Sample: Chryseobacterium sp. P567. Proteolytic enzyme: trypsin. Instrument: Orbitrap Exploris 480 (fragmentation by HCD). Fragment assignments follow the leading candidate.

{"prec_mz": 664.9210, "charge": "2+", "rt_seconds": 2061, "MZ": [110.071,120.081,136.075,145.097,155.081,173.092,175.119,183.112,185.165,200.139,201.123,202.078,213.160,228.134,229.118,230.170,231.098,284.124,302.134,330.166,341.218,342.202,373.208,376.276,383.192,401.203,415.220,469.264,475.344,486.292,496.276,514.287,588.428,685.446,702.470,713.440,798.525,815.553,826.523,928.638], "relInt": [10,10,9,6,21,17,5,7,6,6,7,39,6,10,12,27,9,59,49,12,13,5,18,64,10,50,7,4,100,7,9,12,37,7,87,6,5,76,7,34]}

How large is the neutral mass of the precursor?
Neutral mass = 2 × (m/z − 1.00728) = 1327.827 Da.

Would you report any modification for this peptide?
Yes. Present: a TMT 6/10/11-plex tag on K10.

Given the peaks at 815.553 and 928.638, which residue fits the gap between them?
Here the gap is 113.085, a match for leucine or isoleucine (L/I) with its residue mass of 113.084.

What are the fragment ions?
376.276 [y1 +K(+229.16)], 475.344 [y2 +V], 588.428 [y3 +I], 702.470 [y4 +N], 815.553 [y5 +I], 928.638 [y6 +I], 173.092 [b2 +AT], 302.134 [b3 +E], 401.203 [b4 +V], 514.287 [b5 +I], 685.446 [y4-17], 798.525 [y5-17], 155.081 [b2-18], 284.124 [b3-18], 383.192 [b4-18], 496.276 [b5-18], 145.097 [a2], 373.208 [a4], 486.292 [a5], 185.165 [internal VI-28], 200.139 [internal IN-28], 201.123 [internal EV-28], 213.160 [internal VI], 228.134 [internal IN], 229.118 [internal EV], 231.098 [internal TE], 330.166 [internal TEV], 341.218 [internal IIN], 342.202 [internal EVI], 230.170 [tag ion]

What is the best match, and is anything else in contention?
* ATEVIINIVK(+229.16) [99%]

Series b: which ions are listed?
b2, b3, b4 and b5.

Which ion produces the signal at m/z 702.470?
m/z 702.470 represents y4, namely the last 4 residues (NIVK), charge 1+.